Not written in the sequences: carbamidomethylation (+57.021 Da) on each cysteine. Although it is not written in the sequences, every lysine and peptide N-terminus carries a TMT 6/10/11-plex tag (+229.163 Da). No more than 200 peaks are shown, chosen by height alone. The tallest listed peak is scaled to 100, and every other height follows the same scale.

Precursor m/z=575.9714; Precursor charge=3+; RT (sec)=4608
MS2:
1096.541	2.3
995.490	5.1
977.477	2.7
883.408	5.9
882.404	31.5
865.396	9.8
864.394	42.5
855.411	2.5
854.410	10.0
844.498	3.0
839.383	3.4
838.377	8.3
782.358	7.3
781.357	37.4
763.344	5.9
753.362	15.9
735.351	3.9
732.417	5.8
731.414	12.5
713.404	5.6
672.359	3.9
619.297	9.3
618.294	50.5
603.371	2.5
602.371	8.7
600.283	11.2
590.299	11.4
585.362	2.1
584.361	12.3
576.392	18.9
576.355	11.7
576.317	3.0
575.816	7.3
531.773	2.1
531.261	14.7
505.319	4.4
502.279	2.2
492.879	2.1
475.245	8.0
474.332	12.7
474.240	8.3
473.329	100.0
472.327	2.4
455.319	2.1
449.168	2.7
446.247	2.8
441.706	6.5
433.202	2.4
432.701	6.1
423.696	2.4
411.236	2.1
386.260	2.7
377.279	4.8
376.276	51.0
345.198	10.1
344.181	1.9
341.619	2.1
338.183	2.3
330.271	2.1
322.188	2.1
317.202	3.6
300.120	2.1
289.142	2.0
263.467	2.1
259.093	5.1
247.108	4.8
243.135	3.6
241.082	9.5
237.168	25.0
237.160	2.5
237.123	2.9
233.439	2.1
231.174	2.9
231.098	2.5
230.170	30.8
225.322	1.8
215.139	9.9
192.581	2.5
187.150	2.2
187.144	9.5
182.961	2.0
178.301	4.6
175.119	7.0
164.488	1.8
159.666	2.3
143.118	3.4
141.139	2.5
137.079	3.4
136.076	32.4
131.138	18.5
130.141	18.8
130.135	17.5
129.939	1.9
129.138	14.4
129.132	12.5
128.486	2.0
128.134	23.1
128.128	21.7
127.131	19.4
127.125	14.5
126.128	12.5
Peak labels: 376.28 y1+, 473.33 y2+, 237.17 y2++, 602.37 y3+, 731.41 y4+, 844.50 y5+, 345.20 b1+, 474.24 b2+, 531.26 b3+, 618.29 b4+, 781.36 b5+, 882.40 b6+, 995.49 b7+, 455.32 y2-H2O+, 584.36 y3-H2O+, 713.40 y4-H2O+, 600.28 b4-H2O+, 763.34 b5-H2O+, 864.39 b6-H2O+, 977.48 b7-H2O+, 317.20 a1+, 446.25 a2+, 590.30 a4+, 753.36 a5+, 854.41 a6+, 187.14 int. TL-CO, 215.14 int. TL, 231.10 int. EE-CO, 241.08 int. EE-H2O, 243.14 int. LE, 259.09 int. EE, 344.18 int. TLE, 136.08 immonium Y, 230.17 cleaved tag, 126.13 reporter ion, 127.13 reporter ion, 127.13 reporter ion, 128.13 reporter ion, 128.13 reporter ion, 129.13 reporter ion, 129.14 reporter ion, 130.14 reporter ion, 130.14 reporter ion, 131.14 reporter ion, 137.08 immonium Y M+1, 231.17 cleaved tag M+1, 377.28 y1+ M+1, 474.33 y2+ M+1, 585.36 y3-H2O+ M+1, 603.37 y3+ M+1, 619.30 b4+ M+1, 732.42 y4+ M+1, 782.36 b5+ M+1, 855.41 a6+ M+1, 865.40 b6-H2O+ M+1, 883.41 b6+ M+1
Peptide call: DEGSYTLEEPK (almost certain, 99%)
Mods: only the fixed ones
Precursor error: +2.9 ppm
Share of listed intensity explained: 83%
Bond coverage: 10 of 10
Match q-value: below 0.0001
Protein: Syndecan-3 (Sdc3, Q64519)
Residues: 415-425
Organism: Mus musculus
Observed mass: 1724.892 Da

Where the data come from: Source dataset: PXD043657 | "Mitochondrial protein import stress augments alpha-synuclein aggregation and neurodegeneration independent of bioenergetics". Biological source: Mus musculus. The sample: material: spinal cord, Triton X-100 insoluble fraction; extract: 0.5% Triton X-100 insoluble fraction. Peptides were produced with trypsin as the protease. Recorded on Orbitrap Fusion Lumos.